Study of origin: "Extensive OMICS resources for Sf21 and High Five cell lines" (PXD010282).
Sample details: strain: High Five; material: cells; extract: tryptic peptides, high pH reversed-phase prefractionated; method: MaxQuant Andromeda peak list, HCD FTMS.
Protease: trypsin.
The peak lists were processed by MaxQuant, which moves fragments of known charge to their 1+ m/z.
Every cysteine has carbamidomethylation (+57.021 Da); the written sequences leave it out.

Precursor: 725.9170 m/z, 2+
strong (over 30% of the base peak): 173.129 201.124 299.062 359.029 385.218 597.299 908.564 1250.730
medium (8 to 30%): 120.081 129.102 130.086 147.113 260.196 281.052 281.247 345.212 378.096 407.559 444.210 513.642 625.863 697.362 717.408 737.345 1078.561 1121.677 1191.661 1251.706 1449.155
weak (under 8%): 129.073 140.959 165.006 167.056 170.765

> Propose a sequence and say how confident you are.
TVENVGHIVELLK
Reliability: secure
Alternative assignments: -

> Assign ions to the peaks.
173.129 a2
908.564 y8
201.124 b2
1250.730 y11
1121.677 y10
147.113 y1
625.863 y11++
129.102 y1-H2O
1078.561 b10
444.210 b4
260.196 y2
1191.661 b11
717.408 prec-NH3++
130.086 y1-NH3